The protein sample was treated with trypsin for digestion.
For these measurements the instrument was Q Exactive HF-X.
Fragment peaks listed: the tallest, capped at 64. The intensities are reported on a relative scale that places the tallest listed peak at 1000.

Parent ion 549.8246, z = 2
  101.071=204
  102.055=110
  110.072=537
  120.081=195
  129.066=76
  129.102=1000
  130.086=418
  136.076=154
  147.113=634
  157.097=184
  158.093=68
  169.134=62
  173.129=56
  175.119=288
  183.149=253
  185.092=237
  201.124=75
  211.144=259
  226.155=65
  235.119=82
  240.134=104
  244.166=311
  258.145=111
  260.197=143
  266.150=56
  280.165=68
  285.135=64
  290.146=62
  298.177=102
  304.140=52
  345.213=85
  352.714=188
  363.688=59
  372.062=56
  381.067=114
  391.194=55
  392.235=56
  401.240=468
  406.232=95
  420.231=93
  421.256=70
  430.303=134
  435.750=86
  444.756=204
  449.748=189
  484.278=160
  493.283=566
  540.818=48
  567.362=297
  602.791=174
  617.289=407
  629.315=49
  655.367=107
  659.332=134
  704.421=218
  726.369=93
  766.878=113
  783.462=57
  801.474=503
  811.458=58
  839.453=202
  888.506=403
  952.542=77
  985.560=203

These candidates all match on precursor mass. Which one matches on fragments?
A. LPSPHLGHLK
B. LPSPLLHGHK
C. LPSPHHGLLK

C - LPSPHHGLLK.

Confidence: secure
Fragment ions: imm(H) 110.072 | y1-H2O 129.102 | y1-NH3 130.086 | y1 147.113 | int(PS-CO) 157.097 | a2 183.149 | int(PS) 185.092 | b2 211.144 | int(PH) 235.119 | y2 260.197 | b3-H2O 280.165 | b3 298.177 | y6^2 352.714 | b7^2 363.688 | y7^2 401.240 | b8^2 420.231 | int(HGLL) 421.256 | y4 430.303 | y8-H2O^2 435.750 | y8^2 444.756 | y9-H2O^2 484.278 | y9^2 493.283 | parent-H2O^2 540.818 | y5 567.362 | int(PHHGLL) 655.367 | y6 704.421 | b7 726.369 | y7 801.474 | a8 811.458 | b8 839.453 | y8 888.506 | b9 952.542 | y9 985.560